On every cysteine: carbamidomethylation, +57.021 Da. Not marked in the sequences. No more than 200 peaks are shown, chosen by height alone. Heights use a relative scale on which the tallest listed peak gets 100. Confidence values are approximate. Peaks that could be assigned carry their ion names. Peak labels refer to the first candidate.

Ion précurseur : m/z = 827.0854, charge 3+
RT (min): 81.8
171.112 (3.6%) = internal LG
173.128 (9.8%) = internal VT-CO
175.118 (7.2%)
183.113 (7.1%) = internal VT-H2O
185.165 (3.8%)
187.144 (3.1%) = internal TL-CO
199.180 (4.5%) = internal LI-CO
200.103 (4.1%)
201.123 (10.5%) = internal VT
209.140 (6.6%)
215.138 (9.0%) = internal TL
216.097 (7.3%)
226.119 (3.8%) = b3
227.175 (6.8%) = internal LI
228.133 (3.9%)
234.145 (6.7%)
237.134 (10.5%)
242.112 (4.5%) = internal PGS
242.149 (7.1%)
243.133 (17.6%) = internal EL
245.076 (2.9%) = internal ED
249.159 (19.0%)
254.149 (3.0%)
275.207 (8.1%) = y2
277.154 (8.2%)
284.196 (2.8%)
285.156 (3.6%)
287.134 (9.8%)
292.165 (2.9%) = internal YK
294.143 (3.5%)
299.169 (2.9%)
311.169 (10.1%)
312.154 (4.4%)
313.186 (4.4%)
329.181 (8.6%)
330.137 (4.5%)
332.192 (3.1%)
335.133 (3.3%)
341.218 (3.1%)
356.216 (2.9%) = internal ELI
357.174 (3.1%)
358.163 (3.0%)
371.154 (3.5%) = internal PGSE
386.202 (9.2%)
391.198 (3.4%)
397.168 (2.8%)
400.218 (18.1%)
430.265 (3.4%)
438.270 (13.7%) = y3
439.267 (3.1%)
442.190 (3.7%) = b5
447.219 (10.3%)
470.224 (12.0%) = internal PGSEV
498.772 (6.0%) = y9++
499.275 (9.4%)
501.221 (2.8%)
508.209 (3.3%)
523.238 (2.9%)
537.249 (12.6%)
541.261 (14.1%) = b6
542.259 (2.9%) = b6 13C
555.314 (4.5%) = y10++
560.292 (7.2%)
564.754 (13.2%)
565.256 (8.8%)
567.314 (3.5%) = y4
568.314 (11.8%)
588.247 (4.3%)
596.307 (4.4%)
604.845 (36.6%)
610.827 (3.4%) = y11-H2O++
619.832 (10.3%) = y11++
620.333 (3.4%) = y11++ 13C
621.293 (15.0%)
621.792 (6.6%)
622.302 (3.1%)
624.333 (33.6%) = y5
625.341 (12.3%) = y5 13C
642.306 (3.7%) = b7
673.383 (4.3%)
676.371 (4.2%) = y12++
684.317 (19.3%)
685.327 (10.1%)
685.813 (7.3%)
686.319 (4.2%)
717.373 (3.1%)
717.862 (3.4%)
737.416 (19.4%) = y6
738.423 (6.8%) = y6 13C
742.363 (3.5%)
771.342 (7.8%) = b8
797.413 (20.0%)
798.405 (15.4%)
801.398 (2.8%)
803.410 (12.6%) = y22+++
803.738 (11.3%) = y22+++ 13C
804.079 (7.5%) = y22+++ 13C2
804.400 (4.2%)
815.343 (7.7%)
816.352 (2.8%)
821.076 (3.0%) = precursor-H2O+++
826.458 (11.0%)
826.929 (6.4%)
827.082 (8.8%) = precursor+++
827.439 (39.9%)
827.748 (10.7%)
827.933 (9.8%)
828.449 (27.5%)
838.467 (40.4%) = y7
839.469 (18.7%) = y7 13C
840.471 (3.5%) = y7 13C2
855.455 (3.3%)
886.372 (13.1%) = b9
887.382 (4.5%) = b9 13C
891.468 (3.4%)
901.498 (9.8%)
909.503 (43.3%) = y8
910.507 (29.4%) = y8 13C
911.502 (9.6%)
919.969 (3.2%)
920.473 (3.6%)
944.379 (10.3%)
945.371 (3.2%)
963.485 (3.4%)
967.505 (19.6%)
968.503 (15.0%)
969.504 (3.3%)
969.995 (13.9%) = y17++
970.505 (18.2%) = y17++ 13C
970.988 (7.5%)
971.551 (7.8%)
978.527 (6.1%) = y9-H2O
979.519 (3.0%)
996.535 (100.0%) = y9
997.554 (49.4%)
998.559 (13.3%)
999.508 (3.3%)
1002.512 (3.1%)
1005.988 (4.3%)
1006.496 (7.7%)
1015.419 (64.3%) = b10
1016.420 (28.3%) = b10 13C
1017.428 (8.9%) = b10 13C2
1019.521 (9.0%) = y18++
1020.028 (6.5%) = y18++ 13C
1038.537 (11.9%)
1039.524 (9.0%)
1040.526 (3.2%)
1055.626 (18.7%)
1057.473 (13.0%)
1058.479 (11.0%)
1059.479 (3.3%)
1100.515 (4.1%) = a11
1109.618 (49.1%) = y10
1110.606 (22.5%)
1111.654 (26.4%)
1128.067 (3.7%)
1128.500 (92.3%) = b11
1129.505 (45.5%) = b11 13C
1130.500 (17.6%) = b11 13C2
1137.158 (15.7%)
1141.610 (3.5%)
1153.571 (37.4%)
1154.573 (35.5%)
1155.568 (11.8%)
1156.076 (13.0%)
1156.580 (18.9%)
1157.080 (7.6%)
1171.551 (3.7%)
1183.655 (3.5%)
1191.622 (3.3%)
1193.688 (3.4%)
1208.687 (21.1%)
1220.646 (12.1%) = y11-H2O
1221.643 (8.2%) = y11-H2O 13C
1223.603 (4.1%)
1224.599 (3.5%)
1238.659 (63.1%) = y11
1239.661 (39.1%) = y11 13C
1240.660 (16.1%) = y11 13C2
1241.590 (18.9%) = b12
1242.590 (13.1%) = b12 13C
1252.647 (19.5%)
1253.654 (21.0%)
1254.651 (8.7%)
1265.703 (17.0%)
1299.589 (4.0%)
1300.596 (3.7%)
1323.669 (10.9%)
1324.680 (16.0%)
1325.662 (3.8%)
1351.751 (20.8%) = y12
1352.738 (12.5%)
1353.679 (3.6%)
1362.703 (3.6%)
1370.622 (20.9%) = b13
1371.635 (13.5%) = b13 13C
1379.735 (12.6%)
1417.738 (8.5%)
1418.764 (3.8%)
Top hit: APGSEVTEDELIELSATLGEYKK
Estimated confidence: 95%
Modified residues: none | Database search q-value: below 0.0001 | Protein's organism: Nasonia vitripennis | Stretches of unproven order: P2-G3, S4-E5

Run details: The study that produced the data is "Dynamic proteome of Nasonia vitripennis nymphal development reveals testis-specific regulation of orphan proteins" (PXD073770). The material is from Nasonia vitripennis. The peptides come from proteins digested with trypsin. Analysis was carried out on Q Exactive HF.